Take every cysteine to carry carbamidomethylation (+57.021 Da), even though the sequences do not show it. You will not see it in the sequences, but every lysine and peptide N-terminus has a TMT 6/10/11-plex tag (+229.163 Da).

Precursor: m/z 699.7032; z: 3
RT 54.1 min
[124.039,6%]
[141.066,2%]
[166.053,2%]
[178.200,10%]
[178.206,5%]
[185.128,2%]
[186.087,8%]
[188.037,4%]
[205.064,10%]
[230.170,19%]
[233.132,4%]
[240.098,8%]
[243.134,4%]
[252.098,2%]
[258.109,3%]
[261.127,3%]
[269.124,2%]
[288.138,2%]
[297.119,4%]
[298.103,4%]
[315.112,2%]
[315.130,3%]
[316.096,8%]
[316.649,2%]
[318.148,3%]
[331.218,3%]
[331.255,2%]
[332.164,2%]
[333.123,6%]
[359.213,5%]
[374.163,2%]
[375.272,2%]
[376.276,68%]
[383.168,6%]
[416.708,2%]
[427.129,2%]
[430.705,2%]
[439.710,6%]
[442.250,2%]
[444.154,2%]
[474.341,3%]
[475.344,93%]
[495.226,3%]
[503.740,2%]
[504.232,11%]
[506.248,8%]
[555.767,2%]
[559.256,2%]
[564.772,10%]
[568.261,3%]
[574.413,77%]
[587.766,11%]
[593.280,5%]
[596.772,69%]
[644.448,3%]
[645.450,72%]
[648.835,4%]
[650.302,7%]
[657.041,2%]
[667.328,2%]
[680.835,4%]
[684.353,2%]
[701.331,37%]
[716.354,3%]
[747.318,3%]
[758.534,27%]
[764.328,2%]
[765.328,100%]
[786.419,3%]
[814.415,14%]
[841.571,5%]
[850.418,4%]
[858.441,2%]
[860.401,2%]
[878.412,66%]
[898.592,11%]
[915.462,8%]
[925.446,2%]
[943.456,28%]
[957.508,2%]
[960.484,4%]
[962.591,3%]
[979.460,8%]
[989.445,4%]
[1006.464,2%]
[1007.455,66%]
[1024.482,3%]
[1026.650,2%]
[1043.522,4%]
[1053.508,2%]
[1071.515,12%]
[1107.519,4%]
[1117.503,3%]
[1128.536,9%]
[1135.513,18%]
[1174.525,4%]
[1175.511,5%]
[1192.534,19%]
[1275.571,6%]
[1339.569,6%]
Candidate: EM[Oxidation]SGDLEQGM[Oxidation]LAVVK
Probability: 99%
Could also be: none
PTMs: oxidation on M2 and oxidation on M10
Formula: C83[13C]8H155N19[15N]2O30S2
Precursor mass error: -1.0 ppm
Share of listed intensity explained: 78%
Cleavages seen: 14 of 14
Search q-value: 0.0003
Protein: Annexin A11 (Anxa11, P97384)
Taxon: Mus musculus
Measured neutral mass: 2096.088 Da
Residues whose order the peaks leave open: none
Peak assignments: 185.128: internal-LA | 186.087: internal-QG | 205.064: internal-GM[Oxidation] | 230.170: tag ion | 233.132: internal-M[Oxidation]L-CO | 240.098: internal-EQ-H2O | 243.134: internal-LE | 258.109: internal-EQ | 261.127: internal-M[Oxidation]L | 297.119: internal-EQG-H2O | 315.130: internal-EQG | 318.148: internal-GM[Oxidation]L | 331.218: a1 | 332.164: internal-M[Oxidation]LA | 333.123: internal-QGM[Oxidation] | 359.213: b1 | 376.276: y1 | 442.250: b2-CH4SO | 475.344: y2 | 506.248: b2 | 574.413: y3 | 593.280: b3 | 645.450: y4 | 650.302: b4 | 701.331: b5-CH4SO | 747.318: b5-H2O | 758.534: y5 | 765.328: b5 | 814.415: b6-CH4SO | 841.571: y6-CH4SO | 850.418: a6 | 860.401: b6-H2O | 878.412: b6 | 898.592: y7-CH4SO | 943.456: b7-CH4SO | 962.591: y7 | 979.460: a7 | 989.445: b7-H2O | 1007.455: b7 | 1026.650: y8-CH4SO | 1071.515: b8-CH4SO | 1107.519: a8 | 1117.503: b8-H2O | 1128.536: b9-CH4SO | 1135.513: b8 | 1174.525: b9-H2O | 1175.511: b9-NH3 | 1192.534: b9 | 1275.571: b10-CH4SO | 1339.569: b10

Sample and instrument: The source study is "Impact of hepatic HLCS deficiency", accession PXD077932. Biological source: Mus musculus. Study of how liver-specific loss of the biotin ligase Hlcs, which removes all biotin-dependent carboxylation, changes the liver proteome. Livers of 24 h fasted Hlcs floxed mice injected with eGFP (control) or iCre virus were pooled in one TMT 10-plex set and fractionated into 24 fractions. Experimental condition: run type: fraction series; material: liver; genotype: Hlcs floxed; time: 24 h fasted; tmt mix: eGFP-injected control and iCre-injected Hlcs liver knockout; fraction: 17. Digestion enzyme: trypsin. The fragmentation method was HCD, and the measurements were made on Orbitrap Fusion Lumos.